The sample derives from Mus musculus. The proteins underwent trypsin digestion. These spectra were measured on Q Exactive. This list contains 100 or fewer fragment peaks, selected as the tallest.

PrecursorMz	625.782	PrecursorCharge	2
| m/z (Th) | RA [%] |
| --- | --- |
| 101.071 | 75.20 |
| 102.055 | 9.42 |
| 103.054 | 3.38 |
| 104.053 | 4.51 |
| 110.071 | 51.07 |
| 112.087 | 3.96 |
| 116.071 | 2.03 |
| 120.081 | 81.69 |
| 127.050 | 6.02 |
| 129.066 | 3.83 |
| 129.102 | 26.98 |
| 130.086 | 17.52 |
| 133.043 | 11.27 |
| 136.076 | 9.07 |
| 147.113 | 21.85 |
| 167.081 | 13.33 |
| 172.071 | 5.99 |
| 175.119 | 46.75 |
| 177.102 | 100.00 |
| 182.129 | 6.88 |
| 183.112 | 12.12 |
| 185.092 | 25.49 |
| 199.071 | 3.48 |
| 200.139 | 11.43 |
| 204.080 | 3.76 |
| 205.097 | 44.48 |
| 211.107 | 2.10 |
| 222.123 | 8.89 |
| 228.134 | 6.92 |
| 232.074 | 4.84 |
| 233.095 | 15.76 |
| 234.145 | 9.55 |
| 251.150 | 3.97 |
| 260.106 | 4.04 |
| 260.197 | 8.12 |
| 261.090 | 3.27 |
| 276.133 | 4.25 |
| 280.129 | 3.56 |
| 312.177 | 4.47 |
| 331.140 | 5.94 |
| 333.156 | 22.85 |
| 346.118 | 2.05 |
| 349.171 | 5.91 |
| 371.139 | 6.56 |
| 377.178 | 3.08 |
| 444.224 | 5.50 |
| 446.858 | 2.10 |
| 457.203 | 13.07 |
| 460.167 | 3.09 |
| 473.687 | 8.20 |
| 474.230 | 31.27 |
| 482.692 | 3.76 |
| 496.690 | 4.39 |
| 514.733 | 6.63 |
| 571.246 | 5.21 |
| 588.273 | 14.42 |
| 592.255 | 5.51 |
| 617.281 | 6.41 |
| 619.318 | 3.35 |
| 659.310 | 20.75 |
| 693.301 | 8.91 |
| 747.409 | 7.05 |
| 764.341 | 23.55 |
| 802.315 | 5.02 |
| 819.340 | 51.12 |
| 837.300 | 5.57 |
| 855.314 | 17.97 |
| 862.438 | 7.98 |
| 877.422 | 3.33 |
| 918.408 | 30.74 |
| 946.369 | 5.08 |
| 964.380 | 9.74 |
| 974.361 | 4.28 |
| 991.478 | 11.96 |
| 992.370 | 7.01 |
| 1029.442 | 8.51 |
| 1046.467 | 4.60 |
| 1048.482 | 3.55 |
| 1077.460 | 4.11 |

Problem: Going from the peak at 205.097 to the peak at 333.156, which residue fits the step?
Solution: The separation is 128.059, consistent with glutamine (Q) at residue mass 128.059.

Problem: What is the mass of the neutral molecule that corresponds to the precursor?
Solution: 1249.549 Da, calculated as (m/z − 1.00728) × 2.

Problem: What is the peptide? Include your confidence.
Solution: GFQVC[Carbamidomethyl]ANPSDR
Chance of being right: 0.99

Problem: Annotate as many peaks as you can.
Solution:
175.12 → y1
377.18 → y3
474.23 → y4
588.27 → y5
659.31 → y6
819.34 → y7
918.41 → y8
1046.47 → y9
205.10 → b2
333.16 → b3
592.26 → b5
457.20 → y4-NH3
571.25 → y5-NH3
802.32 → y7-NH3
1029.44 → y9-NH3
514.73 → y9-H2O^2
177.10 → a2
167.08 → int(PS-H2O)
185.09 → int(PS)
200.14 → int(QV-CO)
204.08 → int(C[Carbamidomethyl]A-CO)
228.13 → int(QV)
232.07 → int(C[Carbamidomethyl]A)
260.11 → int(VC[Carbamidomethyl])
276.13 → int(FQ)
331.14 → int(VC[Carbamidomethyl]A)
346.12 → int(C[Carbamidomethyl]AN)
101.07 → imm Q
112.09 → imm R-NH3
120.08 → imm F
133.04 → imm C(cam)

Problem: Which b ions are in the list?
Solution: b2, b3 and b5.